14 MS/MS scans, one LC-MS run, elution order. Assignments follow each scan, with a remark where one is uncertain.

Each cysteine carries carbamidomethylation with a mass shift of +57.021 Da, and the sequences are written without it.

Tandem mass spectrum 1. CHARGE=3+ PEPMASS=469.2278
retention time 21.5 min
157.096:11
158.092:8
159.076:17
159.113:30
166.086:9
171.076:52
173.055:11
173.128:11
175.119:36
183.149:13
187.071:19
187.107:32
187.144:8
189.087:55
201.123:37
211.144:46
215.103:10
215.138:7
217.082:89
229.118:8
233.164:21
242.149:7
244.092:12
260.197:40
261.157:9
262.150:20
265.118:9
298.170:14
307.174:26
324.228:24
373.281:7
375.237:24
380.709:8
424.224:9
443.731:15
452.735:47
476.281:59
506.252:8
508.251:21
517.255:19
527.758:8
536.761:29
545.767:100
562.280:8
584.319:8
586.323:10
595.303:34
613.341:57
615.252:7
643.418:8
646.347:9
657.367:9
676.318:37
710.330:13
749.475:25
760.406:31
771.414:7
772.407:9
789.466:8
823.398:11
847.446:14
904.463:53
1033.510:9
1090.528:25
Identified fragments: 175.119 is y1 +R; 262.150 is y2 +S; 375.237 is y3 +I; 476.281 is y4 +T; 613.341 is y5 +H; 307.174 is y5²⁺; 760.406 is y6 +F; 380.709 is y6²⁺; 847.446 is y7 +S; 424.224 is y7²⁺; 904.463 is y8 +G; 452.735 is y8²⁺; 1033.510 is y9 +E; 517.255 is y9²⁺; 1090.528 is y10 +G; 545.767 is y10²⁺; 595.303 is y11²⁺ +V; 217.082 is b2 +TD; 158.092 is y1-NH3; 298.170 is y5-H2O²⁺; 443.731 is y8-H2O²⁺; 508.251 is y9-H2O²⁺; 536.761 is y10-H2O²⁺; 189.087 is a2; 157.096 is internal VG; 159.076 is internal GE-CO; 173.128 is internal IS-CO; 187.071 is internal GE; 187.107 is internal DV-CO; 187.144 is internal TI-CO; 201.123 is internal IS; 215.103 is internal DV; 215.138 is internal TI; 244.092 is internal GEG
Candidates, best first:
#1 TDVGEGSFHTISR	0.75

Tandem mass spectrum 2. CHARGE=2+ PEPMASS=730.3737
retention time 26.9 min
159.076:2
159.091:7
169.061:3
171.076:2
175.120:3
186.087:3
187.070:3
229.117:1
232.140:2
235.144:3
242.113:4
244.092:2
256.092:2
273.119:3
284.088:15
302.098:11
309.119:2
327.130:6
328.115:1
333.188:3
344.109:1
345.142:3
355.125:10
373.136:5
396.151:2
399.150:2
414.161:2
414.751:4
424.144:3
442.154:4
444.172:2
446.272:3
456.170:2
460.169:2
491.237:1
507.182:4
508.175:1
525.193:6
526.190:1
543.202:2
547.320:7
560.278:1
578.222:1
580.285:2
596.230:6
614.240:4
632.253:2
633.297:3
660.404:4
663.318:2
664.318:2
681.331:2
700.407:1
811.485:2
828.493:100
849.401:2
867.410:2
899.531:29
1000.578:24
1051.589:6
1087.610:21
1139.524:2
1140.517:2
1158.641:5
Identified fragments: 175.120 is y1 +R; 232.140 is y2 +G; 333.188 is y3 +T; 446.272 is y4 +L; 547.320 is y5 +T; 660.404 is y6 +L; 828.493 is y8 +PA; 414.751 is y8²⁺; 899.531 is y9 +A; 1000.578 is y10 +T; 1087.610 is y11 +S; 1158.641 is y12 +A; 187.070 is b2 +EG; 302.098 is b3 +D; 373.136 is b4 +A; 460.169 is b5 +S; 632.253 is b7 +TA; 169.061 is b2-H2O; 284.088 is b3-H2O; 355.125 is b4-H2O; 442.154 is b5-H2O; 543.202 is b6-H2O; 614.240 is b7-H2O; 159.076 is a2; 345.142 is a4; 244.092 is internal GDA
Candidates, best first:
#1 EGDASTAPALTLTGR	0.75

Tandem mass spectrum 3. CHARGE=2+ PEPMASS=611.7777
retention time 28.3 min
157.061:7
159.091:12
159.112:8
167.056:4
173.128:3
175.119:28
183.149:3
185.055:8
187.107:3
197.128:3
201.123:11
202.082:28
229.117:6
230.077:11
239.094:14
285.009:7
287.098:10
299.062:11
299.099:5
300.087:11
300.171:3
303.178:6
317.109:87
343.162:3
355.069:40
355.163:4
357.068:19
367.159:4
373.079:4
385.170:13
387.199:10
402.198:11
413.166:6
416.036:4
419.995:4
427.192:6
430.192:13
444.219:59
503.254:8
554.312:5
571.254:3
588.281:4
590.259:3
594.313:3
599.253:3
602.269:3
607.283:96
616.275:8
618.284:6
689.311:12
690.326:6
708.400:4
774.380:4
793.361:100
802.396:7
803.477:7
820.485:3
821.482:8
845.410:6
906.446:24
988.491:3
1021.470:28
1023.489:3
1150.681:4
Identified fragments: 175.119 is y1 +R; 387.199 is y3 +PD; 444.219 is y4 +G; 607.283 is y5 +Y; 793.361 is y6 +W; 906.446 is y7 +L; 1021.470 is y8 +D; 202.082 is b2 +SN; 317.109 is b3 +D; 430.192 is b4 +L; 616.275 is b5 +W; 427.192 is y4-NH3; 590.259 is y5-NH3; 185.055 is b2-NH3; 299.099 is b3-H2O; 413.166 is b4-NH3; 402.198 is a4; 201.123 is internal DL-CO; 229.117 is internal DL; 230.077 is internal ND; 300.171 is internal LW; 343.162 is internal NDL; 159.091 is immonium W
Candidates, best first:
#1 SNDLWYGPDR	0.99
Precursor mass error: -0.5 ppm | Protein: Chlorophyll a-b binding protein, chloroplastic (LOC104223513, A0A1U7WF45)

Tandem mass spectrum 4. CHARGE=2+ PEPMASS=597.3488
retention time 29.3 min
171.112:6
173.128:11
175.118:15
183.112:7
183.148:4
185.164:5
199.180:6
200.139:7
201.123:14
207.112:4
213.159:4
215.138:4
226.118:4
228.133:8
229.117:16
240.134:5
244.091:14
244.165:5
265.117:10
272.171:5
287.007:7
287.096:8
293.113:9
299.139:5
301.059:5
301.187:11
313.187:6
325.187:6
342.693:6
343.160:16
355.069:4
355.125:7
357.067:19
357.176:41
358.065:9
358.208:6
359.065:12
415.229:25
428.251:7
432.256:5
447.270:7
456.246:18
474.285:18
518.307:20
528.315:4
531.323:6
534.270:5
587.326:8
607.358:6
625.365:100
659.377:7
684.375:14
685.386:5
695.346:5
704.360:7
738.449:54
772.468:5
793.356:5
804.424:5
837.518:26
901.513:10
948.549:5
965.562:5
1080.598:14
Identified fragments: 301.187 is y3 +PGK; 358.208 is y4 +G; 415.229 is y5 +G; 528.315 is y6 +I; 625.365 is y7 +P; 313.187 is y7²⁺; 738.449 is y8 +L; 837.518 is y9 +V; 1080.598 is y11 +N(deam)Q; 229.117 is b2 +IN(deam); 357.176 is b3 +Q; 456.246 is b4 +V; 948.549 is y10-NH3; 201.123 is a2; 428.251 is a4; 171.112 is internal IG; 185.164 is internal VL-CO; 200.139 is internal QV-CO; 213.159 is internal VL; 228.133 is internal QV; 244.091 is internal N(deam)Q; 325.187 is internal PIGG; 343.160 is internal N(deam)QV
Candidates, best first:
#1 IN(deam)QVLPIGGPGK	0.95
Precursor mass error: +1.2 ppm

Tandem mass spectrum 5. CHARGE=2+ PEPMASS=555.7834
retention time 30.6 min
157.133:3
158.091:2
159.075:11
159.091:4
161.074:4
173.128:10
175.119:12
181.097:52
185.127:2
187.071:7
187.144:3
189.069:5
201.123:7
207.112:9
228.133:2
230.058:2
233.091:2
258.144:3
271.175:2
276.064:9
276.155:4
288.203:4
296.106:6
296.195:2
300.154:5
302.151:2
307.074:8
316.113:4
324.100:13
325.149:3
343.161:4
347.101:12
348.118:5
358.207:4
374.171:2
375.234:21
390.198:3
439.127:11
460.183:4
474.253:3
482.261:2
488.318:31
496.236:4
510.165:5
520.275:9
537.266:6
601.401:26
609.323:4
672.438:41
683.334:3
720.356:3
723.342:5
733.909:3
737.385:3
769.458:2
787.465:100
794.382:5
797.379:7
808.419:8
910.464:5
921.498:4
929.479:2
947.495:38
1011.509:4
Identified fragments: 276.155 is y2 +EK; 496.236 is y4 +GY; 609.323 is y5 +L; 737.385 is y6 +Q; 808.419 is y7 +A; 921.498 is y8 +L; 189.069 is b2 +GM; 302.151 is b3 +L; 258.144 is y2-H2O; 720.356 is y6-NH3; 161.074 is a2
Candidates, best first:
#1 GMLAQLGYEK with an M+1 precursor	0.70

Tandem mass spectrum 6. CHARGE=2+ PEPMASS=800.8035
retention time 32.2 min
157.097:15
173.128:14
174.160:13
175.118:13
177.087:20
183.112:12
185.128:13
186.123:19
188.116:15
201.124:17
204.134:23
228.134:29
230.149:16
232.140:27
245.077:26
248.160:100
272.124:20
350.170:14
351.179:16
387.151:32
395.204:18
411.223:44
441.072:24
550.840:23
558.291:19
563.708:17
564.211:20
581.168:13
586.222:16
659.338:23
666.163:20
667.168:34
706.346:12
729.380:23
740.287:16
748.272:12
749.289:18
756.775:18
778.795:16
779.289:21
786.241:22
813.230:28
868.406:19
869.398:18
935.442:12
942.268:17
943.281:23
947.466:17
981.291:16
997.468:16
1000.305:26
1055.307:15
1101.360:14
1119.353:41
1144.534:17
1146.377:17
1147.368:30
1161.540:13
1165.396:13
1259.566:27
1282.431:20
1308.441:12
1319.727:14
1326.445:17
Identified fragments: 248.160 is y2 +TK; 411.223 is y3 +Y; 558.291 is y4 +F; 659.338 is y5 +T; 935.442 is y7 +FE; 272.124 is b3 +AAE; 387.151 is b4 +D; 666.163 is b6 +PE(fe); 813.230 is b7 +F; 942.268 is b8 +E; 230.149 is y2-H2O; 756.775 is y12-NH3²⁺
Candidates, best first:
#1 AAEDPEFETFYTK with an iron(III) ion in place of three protons (+52.911 Da); the site is not settled	0.90
Protein: Photosystem II D2 protein (psbD, Q3C1I4)

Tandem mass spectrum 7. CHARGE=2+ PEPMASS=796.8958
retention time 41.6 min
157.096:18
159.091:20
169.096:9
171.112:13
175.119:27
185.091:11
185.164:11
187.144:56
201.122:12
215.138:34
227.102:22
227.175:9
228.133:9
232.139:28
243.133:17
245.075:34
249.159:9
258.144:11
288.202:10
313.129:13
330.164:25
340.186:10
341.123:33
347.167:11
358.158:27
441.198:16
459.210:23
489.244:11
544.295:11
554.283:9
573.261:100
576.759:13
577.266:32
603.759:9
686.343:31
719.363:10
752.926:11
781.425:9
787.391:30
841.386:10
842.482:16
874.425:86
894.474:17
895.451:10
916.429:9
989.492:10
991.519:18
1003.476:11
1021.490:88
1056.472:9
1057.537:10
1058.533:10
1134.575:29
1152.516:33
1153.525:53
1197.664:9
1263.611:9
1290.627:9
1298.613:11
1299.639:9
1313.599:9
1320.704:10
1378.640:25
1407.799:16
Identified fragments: no ion series assigned
Candidates, best first: unknown

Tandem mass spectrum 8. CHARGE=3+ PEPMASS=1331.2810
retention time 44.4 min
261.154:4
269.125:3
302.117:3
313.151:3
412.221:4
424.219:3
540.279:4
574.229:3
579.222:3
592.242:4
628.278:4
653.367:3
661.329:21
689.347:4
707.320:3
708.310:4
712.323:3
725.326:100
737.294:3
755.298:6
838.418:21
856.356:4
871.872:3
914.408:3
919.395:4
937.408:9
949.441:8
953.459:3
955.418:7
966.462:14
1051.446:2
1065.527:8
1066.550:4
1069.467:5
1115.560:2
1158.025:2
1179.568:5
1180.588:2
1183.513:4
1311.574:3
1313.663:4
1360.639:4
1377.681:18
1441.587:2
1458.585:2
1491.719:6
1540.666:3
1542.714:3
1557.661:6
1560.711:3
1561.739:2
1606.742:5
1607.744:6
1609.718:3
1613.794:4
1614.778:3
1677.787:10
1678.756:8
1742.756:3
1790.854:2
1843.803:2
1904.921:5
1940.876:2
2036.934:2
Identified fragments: 261.154 is y2 +NK; 424.219 is y3 +Y; 628.278 is y5 +GM(ox); 725.326 is y6 +P; 838.418 is y7 +L; 966.462 is y8 +Q; 1065.527 is y9 +V; 1179.568 is y10 +N; 1377.681 is y12 +PT; 689.347 is y12²⁺; 1491.719 is y13 +N; 1606.742 is y14 +D; 1677.787 is y15 +A; 1790.854 is y16 +I; 1904.921 is y17 +N; 1458.585 is b13; 1557.661 is b14 +V; 1742.756 is b16 +NA; 1843.803 is b17 +T; 661.329 is y6-CH4SO; 708.310 is y6-NH3; 949.441 is y8-NH3; 1360.639 is y12-NH3; 1613.794 is y15-CH4SO; 1441.587 is b13-NH3; 1540.666 is b14-NH3; 302.117 is internal PGM(ox); 313.151 is internal NPT; 540.279 is internal PTNVQ; 579.222 is internal PGM(ox)YN; 1607.744 is y14 13C
Candidates, best first:
#1 MGGTTQYTVNNQM(diox)VNATLMNIADNPTNVQLPGM(ox)YNK	0.40
#2 M(diox)GGTTQYTVNNQMVNATLMNIADNPTNVQLPGM(ox)YNK	0.35
The doubt is over which residue is modified.

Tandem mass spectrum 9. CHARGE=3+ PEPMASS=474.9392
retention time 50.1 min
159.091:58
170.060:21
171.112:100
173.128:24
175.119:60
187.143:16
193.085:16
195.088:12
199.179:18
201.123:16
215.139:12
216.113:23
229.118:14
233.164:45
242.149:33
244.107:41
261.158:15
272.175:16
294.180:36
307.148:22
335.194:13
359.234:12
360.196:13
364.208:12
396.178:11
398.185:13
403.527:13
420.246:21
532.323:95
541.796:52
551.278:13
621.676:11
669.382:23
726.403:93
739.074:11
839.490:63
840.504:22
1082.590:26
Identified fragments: 175.119 is y1 +R; 532.323 is y4 +PIF; 669.382 is y5 +H; 335.194 is y5²⁺; 726.403 is y6 +G; 839.490 is y7 +L; 420.246 is y7²⁺; 1082.590 is y9 +GW; 541.796 is y9²⁺; 171.112 is b2 +GI; 242.149 is b3 +A; 195.088 is internal GH; 216.113 is internal GW-CO; 233.164 is internal IF-CO; 244.107 is internal GW; 261.158 is internal IF; 159.091 is immonium W
Candidates, best first:
#1 GIAVGWLGHPIFR	0.99
Precursor mass error: +1.8 ppm | Protein: Photosystem II CP47 reaction center protein (psbB, Q3C1K3)

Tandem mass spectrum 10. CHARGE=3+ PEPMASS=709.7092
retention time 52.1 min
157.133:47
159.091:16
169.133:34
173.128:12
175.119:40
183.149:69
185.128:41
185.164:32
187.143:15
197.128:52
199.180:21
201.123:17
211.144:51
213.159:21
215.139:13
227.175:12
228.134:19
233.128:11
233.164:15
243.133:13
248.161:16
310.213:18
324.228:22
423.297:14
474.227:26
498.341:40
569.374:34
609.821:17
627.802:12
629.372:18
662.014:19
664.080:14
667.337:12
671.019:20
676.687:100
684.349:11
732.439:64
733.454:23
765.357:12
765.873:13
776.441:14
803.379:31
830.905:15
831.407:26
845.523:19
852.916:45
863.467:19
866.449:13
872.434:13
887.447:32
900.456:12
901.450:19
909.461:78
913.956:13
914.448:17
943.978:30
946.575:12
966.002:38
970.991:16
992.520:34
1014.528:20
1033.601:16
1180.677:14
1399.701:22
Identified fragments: 175.119 is y1 +R; 498.341 is y4 +PLI; 569.374 is y5 +A; 732.439 is y6 +Y; 845.523 is y7 +L; 946.575 is y8 +T; 1033.601 is y9 +S; 1180.677 is y10 +F; 803.379 is y14²⁺; 852.916 is y15²⁺ +V; 909.461 is y16²⁺ +I; 966.002 is y17²⁺ +I; 1014.528 is y18²⁺ +P; 676.687 is y18³⁺; 197.128 is b2 +VP; 310.213 is b3 +I; 423.297 is b4 +I; 900.456 is y16-H2O²⁺; 169.133 is a2; 324.228 is internal PII
Candidates, best first:
#1 VPIIVTGNDFSTLYAPLIR, carrying a calcium ion in place of two protons (+37.947 Da) at an undetermined site	0.90

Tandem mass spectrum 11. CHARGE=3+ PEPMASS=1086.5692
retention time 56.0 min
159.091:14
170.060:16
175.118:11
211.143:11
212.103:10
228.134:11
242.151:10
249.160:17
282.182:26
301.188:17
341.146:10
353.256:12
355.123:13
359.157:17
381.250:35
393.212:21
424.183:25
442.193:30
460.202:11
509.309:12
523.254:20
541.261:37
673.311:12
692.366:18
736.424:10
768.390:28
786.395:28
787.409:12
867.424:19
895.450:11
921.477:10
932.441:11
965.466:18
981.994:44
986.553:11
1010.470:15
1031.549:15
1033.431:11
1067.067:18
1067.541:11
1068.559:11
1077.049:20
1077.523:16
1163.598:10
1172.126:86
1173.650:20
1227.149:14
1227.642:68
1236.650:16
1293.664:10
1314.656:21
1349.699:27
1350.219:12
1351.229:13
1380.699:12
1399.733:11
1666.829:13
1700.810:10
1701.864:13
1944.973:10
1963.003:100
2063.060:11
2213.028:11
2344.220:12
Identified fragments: 895.450 is y8; 1010.470 is y9 +D; 1380.699 is y12 +ELK; 1963.003 is y18; 981.994 is y18²⁺; 1031.549 is y19²⁺ +V; 1067.067 is y20²⁺ +A; 1172.126 is y22²⁺ +PI; 1349.699 is y25²⁺ +NIQ; 359.157 is b3 +ETQ; 460.202 is b4 +T; 673.311 is b6 +VN; 786.395 is b7 +I; 1944.973 is y18-H2O; 1163.598 is y22-NH3²⁺; 1227.149 is y23-H2O²⁺; 1227.642 is y23-NH3²⁺; 341.146 is b3-H2O; 442.193 is b4-H2O; 541.261 is b5-H2O; 768.390 is b7-H2O; 2344.220 is b22-H2O; 211.143 is internal PI; 228.134 is internal NI; 242.151 is internal IQ; 282.182 is internal PIA; 381.250 is internal PIAV
Candidates, best first:
#1 ETQTVNIQPIAVPSIAVDELKDITDNFGTK with an M+1 precursor	0.50
#2 ETQTVNIQ(deam)PIAVPSIAVDELKDITDNFGTK	0.40
Deamidation and a 13C precursor both add about 1 Da.

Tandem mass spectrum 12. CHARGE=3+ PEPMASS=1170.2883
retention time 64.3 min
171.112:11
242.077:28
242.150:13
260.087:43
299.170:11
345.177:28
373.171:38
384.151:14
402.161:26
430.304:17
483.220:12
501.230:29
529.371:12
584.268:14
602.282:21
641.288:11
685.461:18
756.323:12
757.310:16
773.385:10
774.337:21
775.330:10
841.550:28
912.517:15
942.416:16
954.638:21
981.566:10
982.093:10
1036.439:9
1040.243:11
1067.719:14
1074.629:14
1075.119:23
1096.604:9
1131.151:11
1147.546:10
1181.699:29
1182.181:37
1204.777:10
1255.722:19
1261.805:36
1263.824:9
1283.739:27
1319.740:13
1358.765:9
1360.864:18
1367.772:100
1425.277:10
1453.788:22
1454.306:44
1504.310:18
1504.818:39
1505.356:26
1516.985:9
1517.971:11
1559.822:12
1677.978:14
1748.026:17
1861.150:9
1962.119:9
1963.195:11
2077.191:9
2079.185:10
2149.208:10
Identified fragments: 430.304 is y4; 529.371 is y5 +V; 685.461 is y7 +GV; 841.550 is y9 +GV; 954.638 is y10 +I; 1067.719 is y11 +I; 1204.777 is y12 +H; 1261.805 is y13 +G; 1360.864 is y14 +V; 1516.985 is y16 +GV; 1748.026 is y18 +AC; 1962.119 is y20 +TL; 981.566 is y20²⁺; 2077.191 is y21 +D; 1074.629 is y22²⁺ +A; 1131.151 is y23²⁺ +L; 1181.699 is y24²⁺ +T; 1283.739 is y26²⁺ +GF; 1367.772 is y28²⁺ +PA; 1425.277 is y29²⁺ +D; 1453.788 is y30²⁺ +G; 1504.310 is y31²⁺ +T; 260.087 is b3 +DSG; 373.171 is b4 +L; 501.230 is b5 +Q; 602.282 is b6 +T; 774.337 is b8 +GD; 942.416 is b10 +PA; 1358.765 is y28-H2O²⁺; 1559.822 is y32-NH3²⁺; 242.077 is b3-H2O; 483.220 is b5-H2O; 584.268 is b6-H2O; 641.288 is b7-H2O; 756.323 is b8-H2O; 757.310 is b8-NH3; 345.177 is a4; 171.112 is internal GL; 242.150 is internal LQ; 299.170 is internal GLQ; 402.161 is internal QTGD; 1504.818 is y31²⁺ 13C
Candidates, best first:
#1 DSGLQTGDPAGFTLADTLACGVVGHIIGVGVVLGLK with an M+1 precursor	0.99

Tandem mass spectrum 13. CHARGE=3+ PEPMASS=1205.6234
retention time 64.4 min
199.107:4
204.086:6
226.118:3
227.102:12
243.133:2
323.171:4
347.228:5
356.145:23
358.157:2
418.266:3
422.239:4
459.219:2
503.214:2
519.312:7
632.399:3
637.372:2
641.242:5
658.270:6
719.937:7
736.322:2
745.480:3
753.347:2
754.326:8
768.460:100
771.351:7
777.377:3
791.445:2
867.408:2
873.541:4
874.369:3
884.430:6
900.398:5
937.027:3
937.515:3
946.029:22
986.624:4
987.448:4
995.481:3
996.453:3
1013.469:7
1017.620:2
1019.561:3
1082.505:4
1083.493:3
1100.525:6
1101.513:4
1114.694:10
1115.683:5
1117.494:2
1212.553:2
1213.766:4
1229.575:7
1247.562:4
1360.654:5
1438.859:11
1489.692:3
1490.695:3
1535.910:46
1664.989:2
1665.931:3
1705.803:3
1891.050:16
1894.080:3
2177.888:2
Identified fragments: 347.228 is y3 +TVK; 418.266 is y4 +A; 519.312 is y5 +T; 632.399 is y6 +L; 745.480 is y7 +L; 873.541 is y8 +Q; 986.624 is y9 +L; 1114.694 is y10 +Q; 1213.766 is y11 +V; 1438.859 is y13 +PQ; 719.937 is y13²⁺; 1535.910 is y14 +P; 768.460 is y14²⁺; 1891.050 is y17 +PEE; 946.029 is y17²⁺; 1019.561 is y18²⁺ +F; 658.270 is b6; 771.351 is b7 +L; 884.430 is b8 +L; 1013.469 is b9 +E; 1100.525 is b10 +S; 1247.562 is b11 +F; 1360.654 is b12 +L; 1489.692 is b13 +E; 937.027 is y17-H2O²⁺; 937.515 is y17-NH3²⁺; 641.242 is b6-NH3; 753.347 is b7-H2O; 754.326 is b7-NH3; 867.408 is b8-NH3; 995.481 is b9-H2O; 996.453 is b9-NH3; 1082.505 is b10-H2O; 1083.493 is b10-NH3; 1229.575 is b11-H2O; 1705.803 is b15-H2O; 199.107 is internal PE-CO; 226.118 is internal PQ; 227.102 is internal PE; 243.133 is internal EL; 323.171 is internal PPQ; 356.145 is internal PEE; 422.239 is internal PPQV; 503.214 is internal FPEE; 1490.695 is b13 13C
Candidates, best first:
#1 IDNADELLESFLESFPEEPPQVQLQLLTATVK with an M+1 precursor	0.99

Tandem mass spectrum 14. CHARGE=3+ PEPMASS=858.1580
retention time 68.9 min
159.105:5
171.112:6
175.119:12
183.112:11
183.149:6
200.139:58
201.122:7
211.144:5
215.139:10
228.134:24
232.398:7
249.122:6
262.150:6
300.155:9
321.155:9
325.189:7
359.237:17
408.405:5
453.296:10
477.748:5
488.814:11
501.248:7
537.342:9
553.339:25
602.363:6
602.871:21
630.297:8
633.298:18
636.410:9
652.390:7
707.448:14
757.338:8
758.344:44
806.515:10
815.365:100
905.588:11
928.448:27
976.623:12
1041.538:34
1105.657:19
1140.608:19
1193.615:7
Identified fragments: 175.119 is y1 +R; 501.248 is y3 +YY; 630.297 is y4 +E; 758.344 is y6 +GA; 815.365 is y7 +G; 928.448 is y8 +L; 1041.538 is y9 +L; 1140.608 is y10 +V; 228.134 is b2 +NI; 325.189 is b3 +P; 321.155 is y2-NH3; 200.139 is a2; 171.112 is internal VA; 183.149 is internal IP-CO; 211.144 is internal IP; 300.155 is internal VAE; 537.342 is internal PINLV; 636.410 is internal PINLVV
Candidates, best first:
#1 NIPINLVVAVVAEVVLLGGAEYYR with an M+1 precursor	0.85

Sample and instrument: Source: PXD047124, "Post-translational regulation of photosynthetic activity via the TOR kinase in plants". Taxonomy: Nicotiana benthamiana. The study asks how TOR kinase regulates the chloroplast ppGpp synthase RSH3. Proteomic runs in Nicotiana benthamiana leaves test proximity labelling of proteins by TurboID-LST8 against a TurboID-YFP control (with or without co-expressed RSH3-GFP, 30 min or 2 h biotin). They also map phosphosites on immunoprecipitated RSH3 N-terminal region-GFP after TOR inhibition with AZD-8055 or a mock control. Protein cleavage by trypsin. Instrument: Q Exactive (fragmentation by HCD).